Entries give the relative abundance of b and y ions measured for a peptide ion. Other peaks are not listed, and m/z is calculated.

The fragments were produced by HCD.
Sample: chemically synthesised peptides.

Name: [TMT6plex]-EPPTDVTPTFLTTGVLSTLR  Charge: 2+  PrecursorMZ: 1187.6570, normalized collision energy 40
175.119:23.0 y1
288.203:5.0 y2
359.213:100.0 b1
389.251:4.0 y3
456.266:19.0 b2
476.283:7.0 y4
553.318:2.0 b3
589.367:4.0 y5
654.366:5.0 b4
688.435:3.0 y6
745.457:10.0 y7
769.393:43.0 b5
846.504:11.0 y8
868.461:12.0 b6
947.552:14.0 y9
969.509:19.0 b7
1008.554:11.0 y19++
1060.636:13.0 y10
1167.609:4.0 b9
1207.704:9.0 y11
1308.752:6.0 y12
1314.678:3.0 b10
1405.805:72.0 y13
1427.762:2.0 b11
1506.853:22.0 y14
1605.921:31.0 y15
1720.948:5.0 y16
1821.996:4.0 y17
1919.048:7.0 y18

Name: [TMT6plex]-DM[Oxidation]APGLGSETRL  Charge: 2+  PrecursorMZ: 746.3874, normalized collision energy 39
132.102:1.4 y1
288.203:12.7 y2
345.197:100.0 b1
389.251:71.8 y3
465.256:2.8 y9++
492.233:16.9 b2
518.293:5.6 y4
563.270:14.1 b3
605.325:2.8 y5
660.322:1.4 b4
662.347:8.5 y6
680.840:1.4 b11++
717.344:8.5 b5
775.431:2.8 y7
830.428:2.8 b6
832.452:4.2 y8
887.449:9.9 b7
929.505:26.8 y9
1000.542:14.1 y10
1103.524:1.4 b9
1147.578:1.4 y11

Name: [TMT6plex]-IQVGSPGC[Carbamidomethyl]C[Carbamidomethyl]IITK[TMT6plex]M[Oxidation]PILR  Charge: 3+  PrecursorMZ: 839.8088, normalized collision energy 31
175.119:76.8 y1
288.203:8.1 y2
343.254:100.0 b1
471.313:54.6 b2
498.340:39.5 y4
552.344:5.8 y7++
570.381:47.7 b3
608.886:11.6 y8++
627.403:22.1 b4
645.375:10.5 y5
665.428:11.6 y9++
714.435:97.7 b5
745.443:7.0 y10++
825.459:39.5 y11++
868.509:14.0 b7
902.496:30.2 y13++
937.026:40.7 b13++
946.012:7.0 y14++
974.523:23.3 y15++
1010.543:23.3 b14++
1024.057:17.4 y16++
1028.540:23.3 b8
1088.086:33.7 y17++
1103.681:18.6 y7
1115.612:10.5 b16++
1172.154:20.9 b17++
1188.570:16.3 b9
1216.765:14.0 y8
1301.654:11.6 b10
1414.738:8.1 b11

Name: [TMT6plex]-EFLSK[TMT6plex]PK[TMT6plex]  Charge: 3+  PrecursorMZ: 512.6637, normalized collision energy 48
237.168:1.0 y2++
359.213:62.0 b1
376.276:25.0 y1
415.797:2.0 y3++
459.313:5.0 y4++
473.328:100.0 y2
506.281:37.0 b2
515.855:3.0 y5++
532.331:4.0 b5++
589.389:6.0 y6++
619.365:19.0 b3
706.397:12.0 b4
917.618:2.0 y4